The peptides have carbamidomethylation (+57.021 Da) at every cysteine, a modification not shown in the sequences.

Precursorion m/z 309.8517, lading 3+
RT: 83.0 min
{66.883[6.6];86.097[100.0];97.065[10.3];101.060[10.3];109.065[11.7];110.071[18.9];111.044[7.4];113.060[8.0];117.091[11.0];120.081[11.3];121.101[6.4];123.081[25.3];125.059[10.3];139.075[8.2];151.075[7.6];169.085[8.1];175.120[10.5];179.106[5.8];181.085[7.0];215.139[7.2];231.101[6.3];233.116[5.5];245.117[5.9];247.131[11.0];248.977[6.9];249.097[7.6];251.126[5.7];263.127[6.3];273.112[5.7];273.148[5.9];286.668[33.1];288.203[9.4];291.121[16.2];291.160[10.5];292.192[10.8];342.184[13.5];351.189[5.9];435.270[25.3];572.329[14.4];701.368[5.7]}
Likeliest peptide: LLEHFLR, 0.99
Modifications: none
Monoisotopic mass: 926.5338 Da
Organism: Mus musculus
Precursor neutral mass: 926.533 Da
Stretches of unproven order: none
Fragment matches: 86.097 (immonium L/I); 286.668 (y4^2); 435.270 (y3); 110.071 (immonium H); 572.329 (y4); 342.184 (y5-H2O^2); 120.081 (immonium F); 175.120 (y1); 288.203 (y2); 351.189 (y5^2); 701.368 (y5)

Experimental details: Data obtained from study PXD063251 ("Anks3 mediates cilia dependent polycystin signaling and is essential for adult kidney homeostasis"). The biological source of the sample is Mus musculus. Recorded for this sample: strain: Pkd1 flox/flox; Pax8rtTA; TetOCre; material: primary kidney cell culture; extract: anti-Anks3 immunoprecipitate, 75 kDa gel band. Proteolysis: trypsin. MS used: Q Exactive Plus.